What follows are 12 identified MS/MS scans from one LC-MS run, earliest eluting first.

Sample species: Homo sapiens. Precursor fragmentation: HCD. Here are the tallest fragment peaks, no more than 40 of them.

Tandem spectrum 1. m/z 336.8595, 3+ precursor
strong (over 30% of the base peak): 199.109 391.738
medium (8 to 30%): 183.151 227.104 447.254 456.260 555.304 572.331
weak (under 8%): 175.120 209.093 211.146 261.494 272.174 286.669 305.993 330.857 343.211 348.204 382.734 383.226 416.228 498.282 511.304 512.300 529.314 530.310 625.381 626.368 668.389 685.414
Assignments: 175.120 (y1), 183.151 (internal PL-CO), 199.109 (a2), 209.093 (b2-H2O), 211.146 (internal PL), 227.104 (b2), 261.494 (y7^3), 272.174 (y2), 286.669 (y5^2), 330.857 (parent-H2O^3), 343.211 (y6^2), 382.734 (y7-H2O^2), 383.226 (y7-NH3^2), 391.738 (y7^2), 447.254 (y8-H2O^2), 456.260 (y8^2), 498.282 (y4-NH3), 511.304 (internal PLGSR), 555.304 (y5-NH3), 572.331 (y5), 668.389 (y6-NH3), 685.414 (y6)
Candidate sequences:
* PEPLGSRPR, very strong, 99%

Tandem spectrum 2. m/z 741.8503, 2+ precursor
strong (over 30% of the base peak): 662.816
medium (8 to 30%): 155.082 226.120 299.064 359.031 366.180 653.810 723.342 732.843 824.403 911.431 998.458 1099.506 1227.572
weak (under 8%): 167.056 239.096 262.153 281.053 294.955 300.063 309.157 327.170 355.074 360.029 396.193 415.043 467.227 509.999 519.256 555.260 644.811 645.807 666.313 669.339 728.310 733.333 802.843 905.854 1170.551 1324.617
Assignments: 155.082 (internal PG), 226.120 (internal PGA), 262.153 (y2), 327.170 (internal TPGA), 366.180 (b5-H2O), 467.227 (b6-H2O), 519.256 (y4), 653.810 (y13-H2O^2), 662.816 (y13^2), 666.313 (y5), 723.342 (y6), 732.843 (parent-H2O^2), 733.333 (parent-NH3^2), 824.403 (y7), 911.431 (y8), 998.458 (y9), 1099.506 (y10), 1170.551 (y11), 1227.572 (y12), 1324.617 (y13)
Candidate sequences:
* GTPGATSSTGFQESR, very strong, 99%

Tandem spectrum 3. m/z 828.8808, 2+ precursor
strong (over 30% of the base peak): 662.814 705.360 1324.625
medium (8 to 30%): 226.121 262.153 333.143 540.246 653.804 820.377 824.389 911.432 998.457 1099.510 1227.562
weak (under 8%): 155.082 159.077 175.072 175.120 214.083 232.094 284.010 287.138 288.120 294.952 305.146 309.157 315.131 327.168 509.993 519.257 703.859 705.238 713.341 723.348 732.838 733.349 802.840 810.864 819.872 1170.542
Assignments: 155.082 (internal PG), 159.077 (internal GT), 175.072 (b2), 175.120 (y1), 214.083 (b3-H2O), 226.121 (internal PGA), 232.094 (b3), 262.153 (y2), 305.146 (a4), 315.131 (b4-H2O), 327.168 (internal TPGA), 333.143 (b4), 519.257 (y4), 540.246 (b7-H2O), 653.804 (y13-H2O^2), 662.814 (y13^2), 713.341 (y14^2), 723.348 (y6), 732.838 (y15-H2O^2), 733.349 (y15-NH3^2), 819.872 (parent-H2O^2), 820.377 (parent-NH3^2), 824.389 (y7), 911.432 (y8), 998.457 (y9), 1099.510 (y10), 1170.542 (y11), 1227.562 (y12), 1324.625 (y13)
Candidate sequences:
* SSGTPGATSSTGFQESR, very strong, 99%

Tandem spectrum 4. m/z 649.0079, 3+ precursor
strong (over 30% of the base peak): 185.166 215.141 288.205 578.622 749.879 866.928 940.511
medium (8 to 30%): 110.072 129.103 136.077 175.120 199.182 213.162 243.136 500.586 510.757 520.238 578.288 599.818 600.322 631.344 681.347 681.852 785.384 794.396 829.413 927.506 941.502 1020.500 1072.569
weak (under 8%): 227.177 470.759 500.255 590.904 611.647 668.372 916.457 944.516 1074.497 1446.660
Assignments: 110.072 (immonium H), 136.077 (immonium Y), 175.120 (y1), 185.166 (a2), 213.162 (b2), 288.205 (y2), 578.288 (y14^3), 578.622 (y14^3 isotope), 599.818 (y10^2), 600.322 (y10^2 isotope), 681.347 (y11^2), 681.852 (y11^2 isotope), 749.879 (y12^2), 829.413 (b14^2), 866.928 (y14^2), 916.457 (y15^2)
Candidate sequences:
* LVYAHYGRPEDLQDLR, very strong, 99%

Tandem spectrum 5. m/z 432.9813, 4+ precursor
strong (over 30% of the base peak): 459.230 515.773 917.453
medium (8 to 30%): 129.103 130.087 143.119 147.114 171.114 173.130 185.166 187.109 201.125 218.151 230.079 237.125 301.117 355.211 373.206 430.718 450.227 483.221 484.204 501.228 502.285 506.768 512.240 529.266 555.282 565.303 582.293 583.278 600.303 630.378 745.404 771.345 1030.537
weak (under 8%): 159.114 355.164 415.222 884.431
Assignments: 129.103 (y1-H2O), 130.087 (y1-NH3), 143.119 (internal AV-CO), 147.114 (y1), 159.114 (a2), 171.114 (internal AV), 187.109 (b2), 201.125 (y2-NH3), 218.151 (y2), 230.079 (internal DN), 301.117 (internal DNA), 355.211 (y3), 373.206 (y6^2), 415.222 (b4), 430.718 (y7^2), 450.227 (y8-H2O^2), 459.230 (y8^2), 502.285 (y4), 506.768 (y9-H2O^2), 512.240 (b5-NH3), 515.773 (y9^2), 529.266 (b5), 565.303 (y10^2), 582.293 (b6-H2O), 583.278 (b6-NH3), 600.303 (b6), 630.378 (y5), 745.404 (y6), 917.453 (y8), 1030.537 (y9)
Candidate sequences:
* VSLDNAVLGDDKFHAK, very strong, 99%

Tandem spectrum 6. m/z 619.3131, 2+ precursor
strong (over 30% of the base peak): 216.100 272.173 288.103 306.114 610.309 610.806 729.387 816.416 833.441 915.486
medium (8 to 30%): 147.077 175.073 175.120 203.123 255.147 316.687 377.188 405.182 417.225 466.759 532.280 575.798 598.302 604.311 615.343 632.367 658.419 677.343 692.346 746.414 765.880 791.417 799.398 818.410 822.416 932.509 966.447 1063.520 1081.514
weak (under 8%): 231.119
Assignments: 147.077 (a2), 175.073 (b2), 175.120 (y1), 203.123 (internal MV-CO), 231.119 (internal MV), 255.147 (y2-NH3), 272.173 (y2), 288.103 (b3-H2O), 306.114 (b3), 316.687 (y5^2), 377.188 (a4), 405.182 (b4), 417.225 (y7^2), 466.759 (y8^2), 532.280 (y9^2), 575.798 (y10^2), 610.309 (parent-H2O^2), 610.806 (parent-NH3^2), 615.343 (y5-NH3), 632.367 (y5), 729.387 (y6-NH3), 746.414 (y6), 816.416 (y7-NH3), 833.441 (y7), 915.486 (y8-NH3), 932.509 (y8), 966.447 (b9)
Candidate sequences:
* SSMVSNGFRPR, very strong, 99%

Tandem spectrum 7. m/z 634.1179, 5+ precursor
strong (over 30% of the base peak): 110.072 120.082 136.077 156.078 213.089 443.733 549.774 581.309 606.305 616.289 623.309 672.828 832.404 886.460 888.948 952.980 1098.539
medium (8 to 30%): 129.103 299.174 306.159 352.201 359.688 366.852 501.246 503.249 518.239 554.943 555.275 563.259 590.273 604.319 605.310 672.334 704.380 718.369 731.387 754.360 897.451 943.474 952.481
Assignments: 110.072 (immonium H), 120.082 (immonium F), 136.077 (immonium Y), 156.078 (y1), 213.089 (internal PD), 299.174 (internal GLQ), 306.159 (internal PAH), 352.201 (y3-H2O), 359.688 (y6^2), 366.852 (y10^3), 443.733 (y8^2), 501.246 (y9^2), 518.239 (internal PDPAH), 549.774 (y10^2), 581.309 (y5), 604.319 (b5-H2O), 605.310 (b5-NH3), 623.309 (y11^2), 672.334 (b11-H2O^2), 672.828 (b11-NH3^2), 704.380 (b6-NH3), 718.369 (y6), 754.360 (b12-NH3^2), 832.404 (b14-NH3^2), 886.460 (y8), 888.948 (b15-NH3^2), 897.451 (b15^2), 952.481 (b16-H2O^2), 952.980 (b16-NH3^2), 1098.539 (y10)
Candidate sequences:
* QKLDHVWTDTHYVGLQFPDPAHPNTLH, strong, 90%

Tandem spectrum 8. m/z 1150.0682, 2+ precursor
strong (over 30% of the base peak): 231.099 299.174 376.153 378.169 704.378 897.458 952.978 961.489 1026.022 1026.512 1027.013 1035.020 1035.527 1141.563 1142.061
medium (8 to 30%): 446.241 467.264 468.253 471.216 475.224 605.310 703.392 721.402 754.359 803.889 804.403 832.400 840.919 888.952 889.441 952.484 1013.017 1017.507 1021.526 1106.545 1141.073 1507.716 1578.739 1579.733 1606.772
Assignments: 231.099 (y2), 299.174 (internal GLQ), 378.169 (y3), 446.241 (internal GLQF), 467.264 (b4-H2O), 468.253 (b4-NH3), 605.310 (b5-NH3), 703.392 (b6-H2O), 704.378 (b6-NH3), 721.402 (b6), 754.359 (b12-NH3^2), 803.889 (b13-NH3^2), 832.400 (b14-NH3^2), 840.919 (b14^2), 888.952 (b15-NH3^2), 897.458 (b15^2), 952.484 (b16-H2O^2), 952.978 (b16-NH3^2), 961.489 (b16^2), 1026.022 (b17-H2O^2), 1026.512 (b17-NH3^2), 1027.013 (b17-NH3^2 isotope), 1035.020 (b17^2), 1035.527 (b17^2 isotope), 1106.545 (b9-NH3), 1141.073 (parent-H2O^2), 1141.563 (parent-NH3^2), 1142.061 (parent-NH3^2 isotope), 1507.716 (b12-NH3), 1578.739 (y13), 1579.733 (y13 isotope), 1606.772 (b13-NH3)
Candidate sequences:
* QKLDHVWTDTHYVGLQFPD, strong, 90%

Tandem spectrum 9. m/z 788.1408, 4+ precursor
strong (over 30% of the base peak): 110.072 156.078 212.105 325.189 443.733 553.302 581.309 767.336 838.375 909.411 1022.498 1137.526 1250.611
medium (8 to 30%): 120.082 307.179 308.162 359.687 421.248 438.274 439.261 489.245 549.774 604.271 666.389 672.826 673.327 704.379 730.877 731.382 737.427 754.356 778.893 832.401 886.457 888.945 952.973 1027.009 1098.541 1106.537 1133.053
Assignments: 110.072 (immonium H), 120.082 (immonium F), 156.078 (y1), 359.687 (y6^2), 443.733 (y8^2), 549.774 (y10^2), 581.309 (y5), 672.826 (b11^2), 673.327 (b11^2 isotope), 704.379 (b6), 754.356 (b12^2), 832.401 (b14^2), 886.457 (y8), 888.945 (b15^2), 952.973 (b16^2), 1098.541 (y10), 1106.537 (b9)
Candidate sequences:
* (-17.03)-QKLDHVWTDTHYVGLQFPDPAHPNTLH, strong, 90%

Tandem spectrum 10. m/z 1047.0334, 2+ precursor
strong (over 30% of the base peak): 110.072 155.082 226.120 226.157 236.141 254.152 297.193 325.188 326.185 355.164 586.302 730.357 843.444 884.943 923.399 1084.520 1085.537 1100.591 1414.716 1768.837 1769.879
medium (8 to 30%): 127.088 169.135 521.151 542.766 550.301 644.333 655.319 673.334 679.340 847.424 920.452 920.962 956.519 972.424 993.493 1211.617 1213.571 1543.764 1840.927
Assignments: 110.072 (immonium H), 127.088 (a2), 155.082 (b2), 226.120 (internal PQ), 226.157 (a3), 236.141 (b3-H2O), 254.152 (b3), 297.193 (a4), 325.188 (b4), 326.185 (y3), 355.164 (internal PQE), 550.301 (b6), 586.302 (y5), 655.319 (y6-H2O), 673.334 (y6), 679.340 (b7), 730.357 (y7), 843.444 (y8), 847.424 (b8-H2O), 884.943 (y16^2), 920.452 (y17^2), 956.519 (y9), 993.493 (b9), 1100.591 (y11), 1211.617 (y12-NH3), 1414.716 (y13), 1543.764 (y14)
Candidate sequences:
* GPVAPQEWQGSLLGSPYHLG, very strong, 99%

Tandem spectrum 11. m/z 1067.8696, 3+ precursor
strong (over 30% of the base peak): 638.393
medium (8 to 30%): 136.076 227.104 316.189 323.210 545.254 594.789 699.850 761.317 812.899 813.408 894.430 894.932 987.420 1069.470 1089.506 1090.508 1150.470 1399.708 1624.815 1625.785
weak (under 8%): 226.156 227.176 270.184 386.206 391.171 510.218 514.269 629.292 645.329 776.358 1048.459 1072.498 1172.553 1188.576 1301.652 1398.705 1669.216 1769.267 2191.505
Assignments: 136.076 (immonium Y), 226.156 (internal PK), 227.104 (internal PE), 227.176 (internal LI), 270.184 (internal GVL), 316.189 (y3), 323.210 (internal PPK), 386.206 (b4), 514.269 (b5), 629.292 (b6), 638.393 (y6), 699.850 (y13^2), 776.358 (b7), 812.899 (y15^2), 813.408 (y15^2 isotope), 894.430 (y16^2), 894.932 (y16^2 isotope), 1089.506 (b11), 1090.508 (b11 isotope), 1188.576 (b12), 1301.652 (b13), 1398.705 (y13), 1399.708 (y26-H2O^2), 1624.815 (y15)
Candidate sequences:
* VTNAQDFGAQGVLIYPEPADFSQDPPKPSL, strong, 90%

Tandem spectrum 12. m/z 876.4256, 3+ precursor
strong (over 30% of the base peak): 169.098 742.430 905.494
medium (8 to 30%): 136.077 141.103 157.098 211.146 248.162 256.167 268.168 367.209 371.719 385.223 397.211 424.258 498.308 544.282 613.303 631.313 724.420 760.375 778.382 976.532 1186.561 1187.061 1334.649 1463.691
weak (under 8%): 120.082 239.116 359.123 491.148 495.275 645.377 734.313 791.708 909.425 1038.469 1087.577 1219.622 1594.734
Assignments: 120.082 (immonium F), 136.077 (immonium Y), 141.103 (internal PA-CO), 157.098 (b2), 169.098 (internal PA), 239.116 (internal HT), 248.162 (y2), 256.167 (b3), 268.168 (internal VPA), 359.123 (internal DDQ), 367.209 (y3-H2O), 371.719 (y6^2), 385.223 (y3), 397.211 (internal PAVE), 424.258 (b5), 491.148 (internal MEDD), 495.275 (internal PFLH), 498.308 (y4), 544.282 (y9-NH3^2), 631.313 (internal PAVEFS), 645.377 (y5), 724.420 (y6-H2O), 742.430 (y6), 905.494 (y7), 976.532 (y8), 1186.561 (y20^2), 1187.061 (y20^2 isotope), 1219.622 (y10), 1334.649 (y11), 1463.691 (y12), 1594.734 (y13)
Candidate sequences:
* VGVPAVEFSFMEDDQAYPFLHTK, very strong, 99%